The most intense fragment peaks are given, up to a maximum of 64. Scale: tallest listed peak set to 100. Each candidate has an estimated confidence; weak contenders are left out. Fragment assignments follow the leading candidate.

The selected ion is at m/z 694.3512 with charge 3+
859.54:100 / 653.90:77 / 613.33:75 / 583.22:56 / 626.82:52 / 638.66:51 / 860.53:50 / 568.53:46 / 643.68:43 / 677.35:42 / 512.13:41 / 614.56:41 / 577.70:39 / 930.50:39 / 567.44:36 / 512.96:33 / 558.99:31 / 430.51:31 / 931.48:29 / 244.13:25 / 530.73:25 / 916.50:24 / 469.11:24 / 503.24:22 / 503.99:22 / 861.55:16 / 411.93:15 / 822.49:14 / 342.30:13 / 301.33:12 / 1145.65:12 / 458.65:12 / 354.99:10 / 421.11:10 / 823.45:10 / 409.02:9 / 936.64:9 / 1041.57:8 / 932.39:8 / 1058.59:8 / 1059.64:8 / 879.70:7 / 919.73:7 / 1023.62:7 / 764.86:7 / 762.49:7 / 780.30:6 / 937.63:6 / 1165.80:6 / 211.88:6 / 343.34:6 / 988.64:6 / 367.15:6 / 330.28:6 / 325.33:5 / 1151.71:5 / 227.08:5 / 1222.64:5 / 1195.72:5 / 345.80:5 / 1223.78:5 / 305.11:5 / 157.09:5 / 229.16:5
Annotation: 244.13 y_2+ +PK; 762.49 y_7+; 859.54 y_8+ +P; 430.51 y_8++; 930.50 y_9+ +A; 1058.59 y_10+ +Q; 1145.65 y_11+ +S; 342.30 b_2+ +RK(cam); 354.99 b_6++; 822.49 b_7+ +N; 411.93 b_7++; 936.64 b_8+ +N; 469.11 b_8++; 1023.62 b_9+ +S; 512.13 b_9++; 1151.71 b_10+ +Q; 1222.64 b_11+ +A; 613.33 b_17+++; 227.08 y_2-NH3+; 1041.57 y_10-NH3+; 325.33 b_2-NH3+; 567.44 b_10-H2O++; 503.24 b_9-H2O++ or b_14+++; 823.45 b_7+ 13C; 860.53 y_8+ 13C; 931.48 y_9+ 13C; 937.63 b_8+ 13C; 1223.78 b_11+ 13C
Proposed peptide: RK(cam)PPTANNSQAPSTNSEPK
Probability: 75%
Runners-up: anything else (25%)
Measured neutral mass: 2080.032 Da

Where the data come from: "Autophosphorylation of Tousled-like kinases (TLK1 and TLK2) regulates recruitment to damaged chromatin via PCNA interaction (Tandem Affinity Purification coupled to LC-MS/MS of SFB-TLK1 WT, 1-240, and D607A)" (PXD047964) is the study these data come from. Organism: Homo sapiens. The peptides result from digestion with trypsin. Acquisition instrument: Orbitrap Fusion Lumos. MS2 resolution: low (0.5 m/z tolerance).